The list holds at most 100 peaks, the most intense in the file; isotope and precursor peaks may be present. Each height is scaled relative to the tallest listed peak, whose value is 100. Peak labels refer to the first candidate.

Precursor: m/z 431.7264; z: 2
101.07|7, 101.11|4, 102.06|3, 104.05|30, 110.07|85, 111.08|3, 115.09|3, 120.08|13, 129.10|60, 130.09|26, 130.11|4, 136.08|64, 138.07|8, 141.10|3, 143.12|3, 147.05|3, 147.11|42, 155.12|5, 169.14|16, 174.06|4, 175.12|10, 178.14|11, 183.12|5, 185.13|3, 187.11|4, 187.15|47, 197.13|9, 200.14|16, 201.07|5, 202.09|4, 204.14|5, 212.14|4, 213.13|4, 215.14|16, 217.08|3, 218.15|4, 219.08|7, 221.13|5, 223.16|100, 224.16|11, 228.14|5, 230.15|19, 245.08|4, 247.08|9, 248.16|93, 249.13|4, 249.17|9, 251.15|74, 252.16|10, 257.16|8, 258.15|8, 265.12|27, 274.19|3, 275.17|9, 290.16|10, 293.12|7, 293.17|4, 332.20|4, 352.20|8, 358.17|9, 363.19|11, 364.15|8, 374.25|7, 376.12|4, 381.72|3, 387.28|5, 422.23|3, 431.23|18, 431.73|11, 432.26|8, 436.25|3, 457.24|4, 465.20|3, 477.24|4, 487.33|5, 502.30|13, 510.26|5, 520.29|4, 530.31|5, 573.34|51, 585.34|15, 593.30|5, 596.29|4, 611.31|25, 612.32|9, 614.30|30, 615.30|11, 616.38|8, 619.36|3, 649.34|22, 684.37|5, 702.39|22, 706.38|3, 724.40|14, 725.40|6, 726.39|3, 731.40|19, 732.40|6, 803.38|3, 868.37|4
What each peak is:
101.07  immonium Q
101.11  immonium K
102.06  immonium E
104.05  immonium M
129.10  y1-H2O+
130.09  y1-NH3+
130.11  y1-H2O+ 13C
147.11  y1+
219.08  a2+
247.08  b2+
257.16  y2-H2O+
258.15  y2-NH3+
275.17  y2+
374.25  y3+
376.12  b3+
487.33  y4+
616.38  y5+
731.40  y6+
732.40  y6+ 13C
Possible sequences:
1. MDELVQK: 0.90
PTMs: none
Molecular formula: C36H63N9O13S
Theoretical neutral mass: 861.4266 Da
Share of listed intensity explained: 19%
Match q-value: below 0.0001

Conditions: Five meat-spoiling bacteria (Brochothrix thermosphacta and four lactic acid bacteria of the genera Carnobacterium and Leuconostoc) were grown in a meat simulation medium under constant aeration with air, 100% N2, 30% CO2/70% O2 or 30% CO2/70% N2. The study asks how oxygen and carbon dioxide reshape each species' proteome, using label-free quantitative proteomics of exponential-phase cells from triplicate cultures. Experimental condition: material: bacterial cells; medium: meat simulation medium; time: exponential growth phase. enzyme=trypsin. The fragmentation method was HCD, and the measurements were made on Q Exactive HF-X.